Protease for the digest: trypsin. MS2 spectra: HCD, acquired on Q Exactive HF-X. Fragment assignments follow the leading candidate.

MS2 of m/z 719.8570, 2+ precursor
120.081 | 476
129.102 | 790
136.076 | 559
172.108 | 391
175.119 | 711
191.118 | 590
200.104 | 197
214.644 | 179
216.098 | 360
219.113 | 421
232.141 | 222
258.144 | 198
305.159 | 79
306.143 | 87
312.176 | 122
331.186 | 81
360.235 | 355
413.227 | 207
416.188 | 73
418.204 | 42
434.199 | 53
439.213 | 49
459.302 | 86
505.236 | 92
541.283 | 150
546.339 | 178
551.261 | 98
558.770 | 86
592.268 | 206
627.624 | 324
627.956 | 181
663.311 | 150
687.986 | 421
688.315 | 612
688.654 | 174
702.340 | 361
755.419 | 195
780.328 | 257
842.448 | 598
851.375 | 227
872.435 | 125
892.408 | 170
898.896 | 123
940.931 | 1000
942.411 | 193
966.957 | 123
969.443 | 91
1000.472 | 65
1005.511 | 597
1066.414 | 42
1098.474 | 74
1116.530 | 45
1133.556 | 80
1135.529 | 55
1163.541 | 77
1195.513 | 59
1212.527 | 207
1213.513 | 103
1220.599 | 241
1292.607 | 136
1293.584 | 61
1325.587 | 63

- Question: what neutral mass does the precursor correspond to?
  Mass (neutral) 1437.699 Da, computed as (m/z − 1.00728) × 2.

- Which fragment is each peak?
  175.119 [y(1) +R], 312.176 [y(2) +H], 413.227 [y(3) +T], 541.283 [y(4) +Q], 755.419 [y(6) +TL], 842.448 [y(7) +S], 1005.511 [y(8) +Y], 1133.556 [y(9) +Q], 1220.599 [y(10) +S], 219.113 [b(2) +AF], 306.143 [b(3) +S], 434.199 [b(4) +Q], 1116.530 [y(9)-NH3], 558.770 [y(9)-NH3^2], 416.188 [b(4)-H2O], 191.118 [a(2)], 120.081 [immonium F], 136.076 [immonium Y]

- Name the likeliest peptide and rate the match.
  * AFSQYSTLQTHR, confident, 99%

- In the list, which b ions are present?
  b2, b3 and b4.

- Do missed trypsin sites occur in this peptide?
  Missed sites: 0.

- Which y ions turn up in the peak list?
  y1, y2, y3, y4, y6, y7, y8, y9 and y10.

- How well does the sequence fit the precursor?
  Using the theoretical m/z of 719.8573, one obtains an error of -0.4 ppm.